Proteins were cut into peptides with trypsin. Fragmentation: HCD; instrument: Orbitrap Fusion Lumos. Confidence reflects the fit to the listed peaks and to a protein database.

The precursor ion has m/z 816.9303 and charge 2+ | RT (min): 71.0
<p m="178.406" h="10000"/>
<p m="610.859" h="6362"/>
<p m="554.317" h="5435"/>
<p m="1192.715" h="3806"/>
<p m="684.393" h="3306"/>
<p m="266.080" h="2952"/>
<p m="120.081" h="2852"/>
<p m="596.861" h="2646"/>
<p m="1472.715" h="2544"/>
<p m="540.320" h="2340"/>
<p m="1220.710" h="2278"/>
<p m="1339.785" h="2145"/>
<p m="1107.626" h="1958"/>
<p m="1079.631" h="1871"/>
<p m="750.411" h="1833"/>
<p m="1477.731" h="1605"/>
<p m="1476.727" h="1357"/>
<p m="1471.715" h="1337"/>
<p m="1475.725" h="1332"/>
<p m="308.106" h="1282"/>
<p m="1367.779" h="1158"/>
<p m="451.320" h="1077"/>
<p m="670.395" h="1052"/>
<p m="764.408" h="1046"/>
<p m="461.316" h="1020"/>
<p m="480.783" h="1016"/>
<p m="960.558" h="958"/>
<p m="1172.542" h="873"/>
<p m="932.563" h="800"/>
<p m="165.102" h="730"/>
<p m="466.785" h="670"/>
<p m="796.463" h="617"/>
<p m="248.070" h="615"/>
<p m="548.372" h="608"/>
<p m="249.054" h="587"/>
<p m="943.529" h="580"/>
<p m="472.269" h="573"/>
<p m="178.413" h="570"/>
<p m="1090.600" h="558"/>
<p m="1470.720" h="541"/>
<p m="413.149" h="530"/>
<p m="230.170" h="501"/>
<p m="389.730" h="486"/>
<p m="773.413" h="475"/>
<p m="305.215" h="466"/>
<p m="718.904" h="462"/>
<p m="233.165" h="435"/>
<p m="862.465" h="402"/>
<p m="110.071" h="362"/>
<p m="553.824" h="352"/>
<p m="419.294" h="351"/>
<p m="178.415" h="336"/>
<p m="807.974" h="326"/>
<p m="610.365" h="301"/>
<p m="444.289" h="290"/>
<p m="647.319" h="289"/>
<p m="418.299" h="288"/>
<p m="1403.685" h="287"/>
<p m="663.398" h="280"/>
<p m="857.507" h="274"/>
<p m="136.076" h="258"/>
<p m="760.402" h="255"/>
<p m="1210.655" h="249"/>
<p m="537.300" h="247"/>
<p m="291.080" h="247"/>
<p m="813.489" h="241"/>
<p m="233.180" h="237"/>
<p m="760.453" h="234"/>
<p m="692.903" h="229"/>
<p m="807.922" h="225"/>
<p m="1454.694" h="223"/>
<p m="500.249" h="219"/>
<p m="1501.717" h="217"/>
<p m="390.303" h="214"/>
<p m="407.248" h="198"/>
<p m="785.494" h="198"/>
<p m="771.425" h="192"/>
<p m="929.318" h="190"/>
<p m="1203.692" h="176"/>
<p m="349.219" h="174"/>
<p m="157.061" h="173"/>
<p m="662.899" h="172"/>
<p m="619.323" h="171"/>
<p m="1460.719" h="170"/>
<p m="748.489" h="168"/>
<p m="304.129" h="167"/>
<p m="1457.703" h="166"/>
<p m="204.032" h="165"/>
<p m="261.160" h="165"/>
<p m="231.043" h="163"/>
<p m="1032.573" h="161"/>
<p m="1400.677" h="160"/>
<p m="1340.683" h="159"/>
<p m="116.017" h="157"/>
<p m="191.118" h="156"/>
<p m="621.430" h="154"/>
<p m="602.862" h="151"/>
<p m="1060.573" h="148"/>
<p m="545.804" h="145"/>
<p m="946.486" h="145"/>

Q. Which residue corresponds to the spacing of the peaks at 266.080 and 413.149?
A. For a gap of 147.069, the match is phenylalanine (F), with residue mass 147.068.

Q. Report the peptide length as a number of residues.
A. 11 amino acid residues.

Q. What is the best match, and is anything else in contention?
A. [TMTpro]-RPPSAFFLFC[Carbamidomethyl]S
Assignment confidence: 0.99

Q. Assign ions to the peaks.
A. imm. F = 120.081, y(2)-18 = 248.070, y(2) = 266.080, tag ion = 305.215, b(5)^2+ = 407.248, y(3) = 413.149, b(1) = 461.316, b(6)-17^2+ = 472.269, b(6)^2+ = 480.783, int(PPSAF) = 500.249, b(7)-17^2+ = 545.804, b(7)^2+ = 554.317, b(8)^2+ = 610.859, int(PPSAFF) = 647.319, b(9)^2+ = 684.393, b(10)^2+ = 764.408, a(5) = 785.494, b(5)-17 = 796.463, precursor-18^2+ = 807.922, b(5) = 813.489, a(6) = 932.563, b(6)-17 = 943.529, b(6) = 960.558, a(7) = 1079.631, b(7)-17 = 1090.600, b(7) = 1107.626, y(10) = 1172.542, a(8) = 1192.715, b(8)-17 = 1203.692, b(8) = 1220.710, a(9) = 1339.785, b(9) = 1367.779